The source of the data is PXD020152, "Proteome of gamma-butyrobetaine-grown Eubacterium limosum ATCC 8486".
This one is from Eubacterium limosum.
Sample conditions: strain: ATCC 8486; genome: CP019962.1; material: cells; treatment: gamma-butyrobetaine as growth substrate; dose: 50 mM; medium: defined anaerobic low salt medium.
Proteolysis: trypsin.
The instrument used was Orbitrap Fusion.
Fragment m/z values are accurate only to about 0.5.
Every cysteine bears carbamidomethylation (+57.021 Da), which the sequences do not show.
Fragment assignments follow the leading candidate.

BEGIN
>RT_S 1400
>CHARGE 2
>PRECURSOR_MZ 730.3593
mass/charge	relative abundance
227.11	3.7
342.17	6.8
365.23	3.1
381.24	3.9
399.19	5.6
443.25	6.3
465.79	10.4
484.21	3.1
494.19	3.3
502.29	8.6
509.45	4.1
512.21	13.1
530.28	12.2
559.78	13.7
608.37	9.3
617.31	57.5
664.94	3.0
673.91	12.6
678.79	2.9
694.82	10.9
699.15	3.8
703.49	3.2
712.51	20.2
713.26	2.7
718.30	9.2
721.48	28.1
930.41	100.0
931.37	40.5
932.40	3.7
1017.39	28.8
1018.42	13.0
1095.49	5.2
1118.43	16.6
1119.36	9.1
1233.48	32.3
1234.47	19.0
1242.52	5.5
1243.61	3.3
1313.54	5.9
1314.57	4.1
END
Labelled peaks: y3 365.23 | y6 718.30 | y8 930.41 | y8^2 465.79 | y9 1017.39 | y9^2 509.45 | y10 1118.43 | y10^2 559.78 | y11 1233.48 | y11^2 617.31 | y12^2 673.91 | b2 227.11 | b3 342.17 | b4 443.25 | b5 530.28 | b10 1095.49 | b11 1242.52 | b12 1313.54 | y4-18 484.21 | y11-18^2 608.37 | y12-18^2 664.94 | b5-18 512.21 | y4 or a5 502.29 | precursor-18^2 721.48 | y8 M+1 931.37 | y9 M+1 1018.42 | y10 M+1 1119.36 | y11 M+1 1234.47 | b11 M+1 1243.61 | b12 M+1 1314.57
Candidate sequences:
1. IIDTSPDSEHFAK | high, 99%
Mods: none
Chemical formula: C64H98N16O23
Monoisotopic mass: 1458.6991 Da
Error: +3.4 ppm
Measured neutral mass: 1458.704 Da